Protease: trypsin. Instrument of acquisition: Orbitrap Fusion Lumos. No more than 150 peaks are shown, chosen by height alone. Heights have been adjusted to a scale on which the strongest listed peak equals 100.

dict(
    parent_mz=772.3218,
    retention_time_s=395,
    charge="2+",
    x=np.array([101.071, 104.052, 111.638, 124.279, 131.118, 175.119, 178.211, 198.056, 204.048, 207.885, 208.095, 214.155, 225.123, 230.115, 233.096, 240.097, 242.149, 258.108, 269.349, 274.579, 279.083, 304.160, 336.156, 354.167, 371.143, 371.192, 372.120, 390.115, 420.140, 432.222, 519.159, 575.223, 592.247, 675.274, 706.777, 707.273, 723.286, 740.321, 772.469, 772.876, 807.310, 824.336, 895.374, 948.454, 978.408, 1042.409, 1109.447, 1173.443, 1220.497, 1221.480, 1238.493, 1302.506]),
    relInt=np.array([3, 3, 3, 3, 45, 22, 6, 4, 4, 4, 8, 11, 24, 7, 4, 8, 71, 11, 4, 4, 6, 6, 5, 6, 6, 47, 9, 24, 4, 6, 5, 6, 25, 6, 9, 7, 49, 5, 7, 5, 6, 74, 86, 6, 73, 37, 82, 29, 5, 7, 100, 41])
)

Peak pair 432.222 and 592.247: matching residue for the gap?
Peak-to-peak difference 160.025; matches cysteine (C) with carbamidomethylation, residue mass 160.031.

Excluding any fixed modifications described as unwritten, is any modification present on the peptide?
Yes, as follows: oxidation on M5 and carbamidomethylation on C9.

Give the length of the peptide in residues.
Residues: 12.

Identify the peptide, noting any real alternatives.
LQEMM[Oxidation]ATMC[Carbamidomethyl]QER
Confidence: almost certain, 99%
Other candidates: none in contention

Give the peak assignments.
| m/z | ion |
|---|---|
| 175.119 | y1 |
| 304.160 | y2 |
| 432.222 | y3 |
| 592.247 | y4 |
| 723.286 | y5 |
| 824.336 | y6 |
| 895.374 | y7 |
| 1042.409 | y8 |
| 1173.443 | y9 |
| 1302.506 | y10 |
| 242.149 | b2 |
| 371.192 | b3 |
| 575.223 | y4-NH3 |
| 807.310 | y6-NH3 |
| 978.408 | y8-CH4SO |
| 1109.447 | y9-CH4SO |
| 1238.493 | y10-CH4SO |
| 706.777 | y11-H2O(2+) |
| 225.123 | b2-NH3 |
| 354.167 | b3-NH3 |
| 214.155 | a2 |
| 740.321 | precursor-CH4SO(2+) |
| 230.115 | QE-CO internal |
| 233.096 | TM internal |
| 240.097 | QE-H2O internal |
| 258.108 | QE internal |
| 279.083 | MM[Oxidation] internal |
| 101.071 | imm Q |
| 104.052 | imm M |
| 707.273 | y11-H2O(2+)+i |

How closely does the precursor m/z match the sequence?
theoretical_mz=772.3222; error=-0.5 ppm.